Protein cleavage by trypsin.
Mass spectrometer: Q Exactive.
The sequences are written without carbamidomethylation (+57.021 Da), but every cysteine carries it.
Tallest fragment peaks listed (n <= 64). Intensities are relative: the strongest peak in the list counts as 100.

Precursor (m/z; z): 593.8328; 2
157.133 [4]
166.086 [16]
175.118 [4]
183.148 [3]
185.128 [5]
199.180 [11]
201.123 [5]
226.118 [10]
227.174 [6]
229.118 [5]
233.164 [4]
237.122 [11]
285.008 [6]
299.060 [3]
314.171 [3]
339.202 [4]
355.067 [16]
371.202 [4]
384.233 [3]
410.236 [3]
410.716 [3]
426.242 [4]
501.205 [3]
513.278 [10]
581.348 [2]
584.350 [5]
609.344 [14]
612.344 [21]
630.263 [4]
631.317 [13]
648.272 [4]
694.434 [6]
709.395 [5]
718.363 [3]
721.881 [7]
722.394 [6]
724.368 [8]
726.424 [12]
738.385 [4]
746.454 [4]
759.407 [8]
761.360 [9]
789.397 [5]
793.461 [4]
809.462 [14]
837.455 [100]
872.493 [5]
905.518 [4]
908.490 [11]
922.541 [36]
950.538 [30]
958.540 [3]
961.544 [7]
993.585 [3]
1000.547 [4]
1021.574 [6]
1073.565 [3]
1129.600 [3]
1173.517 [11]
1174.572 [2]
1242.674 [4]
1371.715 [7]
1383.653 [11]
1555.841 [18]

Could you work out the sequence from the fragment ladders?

From precursor m/z 593.8328 and charge 2+, the neutral mass comes to 1185.651 Da.

y-ion ladder, read starting at the C-terminus, from H2O plus a proton (19.018):
y1 166.086: +147.068 = F
y2 237.122: +71.036 = A
y(n) 958.540: +721.418 = an unresolved gap
y(n) 1073.565: +115.025 = D
Whole peptide (MH+) minus the last y ion: 113.09 = L/I

We read the b series from the N-terminus, starting from a proton (1.007):
b2 229.118: +228.111 = a gap that fits D + L/I, or E + V, or M + P (order open)
b4 513.278: +284.160 = a gap that fits Q + R (order open)
b5 612.344: +99.066 = V
b6 709.395: +97.051 = P
b7 837.455: +128.060 = Q
b8 950.538: +113.083 = L/I
b9 1021.574: +71.036 = A
Remainder from the last b ion to MH+ minus water: 147.07 = F

From these steps alone: LD[gap 284.160]VPQLAF. Any L could be I.

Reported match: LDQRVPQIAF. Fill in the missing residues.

QR accounts for the 284.160 gap (calc. 284.160).
Total: 1185.651 Da calculated, 1185.651 Da from the precursor.

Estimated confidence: confident
Peak assignments: y1 at 166.086; a2 at 201.123; b2 at 229.118; y2 at 237.122; int(PQI) at 339.202; int(QRV) at 384.233; int(PQIA) at 410.236; b7-NH3 2+ at 410.716; b4 at 513.278; a5 at 584.350; b5 at 612.344; b6 at 709.395; a7 at 809.462; b7 at 837.455; a8 at 922.541; b8 at 950.538; y8 at 958.540; a9 at 993.585; b9 at 1021.574; y9 at 1073.565